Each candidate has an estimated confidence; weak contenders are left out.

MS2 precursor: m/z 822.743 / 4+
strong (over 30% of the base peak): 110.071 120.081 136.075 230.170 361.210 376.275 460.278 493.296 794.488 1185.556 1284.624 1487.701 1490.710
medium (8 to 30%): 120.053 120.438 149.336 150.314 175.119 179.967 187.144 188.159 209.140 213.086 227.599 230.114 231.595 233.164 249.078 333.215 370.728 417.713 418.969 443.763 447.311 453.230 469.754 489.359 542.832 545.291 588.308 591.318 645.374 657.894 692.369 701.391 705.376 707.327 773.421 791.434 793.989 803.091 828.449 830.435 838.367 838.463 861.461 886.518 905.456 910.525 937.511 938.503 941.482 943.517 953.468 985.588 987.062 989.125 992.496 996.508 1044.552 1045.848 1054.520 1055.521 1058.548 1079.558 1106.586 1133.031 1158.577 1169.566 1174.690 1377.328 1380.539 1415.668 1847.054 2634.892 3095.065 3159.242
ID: (tmt)-LNTSIQVVLLSATMPTDVLEVTK(tmt)K(tmt)
P(correct): 90%
Modified residues: a TMT 6/10/11-plex tag on the N-terminus, a TMT 6/10/11-plex tag on K23 and a TMT 6/10/11-plex tag on K24 | Monoisotopic mass: 3286.9394 Da | Explained intensity: 18% | From protein: Eukaryotic initiation factor 4A-II (Eif4a2, P10630) | Protein positions: 204-227 | Precursor neutral mass: 3286.943 Da
Fragment annotation: 376.275 y1, 794.488 y10++, 910.525 y12++, 645.374 b4, 886.518 b6, 985.588 b7, 230.170 cleaved tag

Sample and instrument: The sample originates from Mus musculus. Recorded for this sample: strain: C57BL/6N; sex: male and female mixed in TMT set. Protease used: trypsin. MS instrument: Orbitrap Exploris 240 | fragmentation: HCD.